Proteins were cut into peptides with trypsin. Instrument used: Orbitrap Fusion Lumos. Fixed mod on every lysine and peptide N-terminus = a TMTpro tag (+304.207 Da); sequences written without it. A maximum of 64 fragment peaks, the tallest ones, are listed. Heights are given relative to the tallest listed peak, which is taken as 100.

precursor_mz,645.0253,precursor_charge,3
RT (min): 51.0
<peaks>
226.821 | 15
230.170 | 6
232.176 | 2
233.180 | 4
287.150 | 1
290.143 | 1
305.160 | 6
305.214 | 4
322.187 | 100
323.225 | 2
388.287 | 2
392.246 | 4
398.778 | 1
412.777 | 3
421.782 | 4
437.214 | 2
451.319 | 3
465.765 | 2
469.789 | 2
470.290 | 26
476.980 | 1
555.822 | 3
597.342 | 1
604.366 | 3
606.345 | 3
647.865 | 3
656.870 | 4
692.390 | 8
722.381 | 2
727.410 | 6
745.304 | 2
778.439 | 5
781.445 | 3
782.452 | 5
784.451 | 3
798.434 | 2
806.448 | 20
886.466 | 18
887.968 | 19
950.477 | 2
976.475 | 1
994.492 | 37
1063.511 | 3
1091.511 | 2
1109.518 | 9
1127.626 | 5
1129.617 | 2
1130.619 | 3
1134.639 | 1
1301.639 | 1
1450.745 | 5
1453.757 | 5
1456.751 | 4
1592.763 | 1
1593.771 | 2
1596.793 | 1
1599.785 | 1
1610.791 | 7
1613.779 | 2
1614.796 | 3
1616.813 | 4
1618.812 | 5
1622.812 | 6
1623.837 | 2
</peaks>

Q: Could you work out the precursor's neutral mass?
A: In daltons, 1932.054, from (m/z − 1.00728) × 3.

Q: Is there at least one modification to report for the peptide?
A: Yes. Modification entry: deamidation on N3.

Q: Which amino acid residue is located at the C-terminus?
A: Arginine [R].

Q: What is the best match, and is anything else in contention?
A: SKN(+0.98)GNTTAIDFR - 99%

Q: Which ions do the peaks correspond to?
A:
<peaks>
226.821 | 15 [?]
230.170 | 6 [?]
232.176 | 2 [?]
233.180 | 4 [?]
287.150 | 1 [?]
290.143 | 1 [?]
305.160 | 6 [y2-NH3]
305.214 | 4 [whole tag]
322.187 | 100 [y2]
323.225 | 2 [?]
388.287 | 2 [?]
392.246 | 4 [b1]
398.778 | 1 [?]
412.777 | 3 [b2++]
421.782 | 4 [?]
437.214 | 2 [y3]
451.319 | 3 [?]
465.765 | 2 [?]
469.789 | 2 [?]
470.290 | 26 [b3++]
476.980 | 1 [?]
555.822 | 3 [b5++]
597.342 | 1 [b6-H2O++]
604.366 | 3 [?]
606.345 | 3 [b6++]
647.865 | 3 [b7-H2O++]
656.870 | 4 [b7++]
692.390 | 8 [b8++]
722.381 | 2 [y6]
727.410 | 6 [?]
745.304 | 2 [?]
778.439 | 5 [?]
781.445 | 3 [?]
782.452 | 5 [?]
784.451 | 3 [?]
798.434 | 2 [?]
806.448 | 20 [b10++]
886.466 | 18 [?]
887.968 | 19 [?]
950.477 | 2 [?]
976.475 | 1 [y9-H2O]
994.492 | 37 [y9]
1063.511 | 3 [?]
1091.511 | 2 [y10-H2O]
1109.518 | 9 [y10]
1127.626 | 5 [?]
1129.617 | 2 [?]
1130.619 | 3 [?]
1134.639 | 1 [?]
1301.639 | 1 [?]
1450.745 | 5 [?]
1453.757 | 5 [?]
1456.751 | 4 [?]
1592.763 | 1 [?]
1593.771 | 2 [?]
1596.793 | 1 [?]
1599.785 | 1 [?]
1610.791 | 7 [?]
1613.779 | 2 [?]
1614.796 | 3 [?]
1616.813 | 4 [?]
1618.812 | 5 [?]
1622.812 | 6 [?]
1623.837 | 2 [?]
</peaks>

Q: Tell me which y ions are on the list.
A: y2, y3, y6, y9 and y10.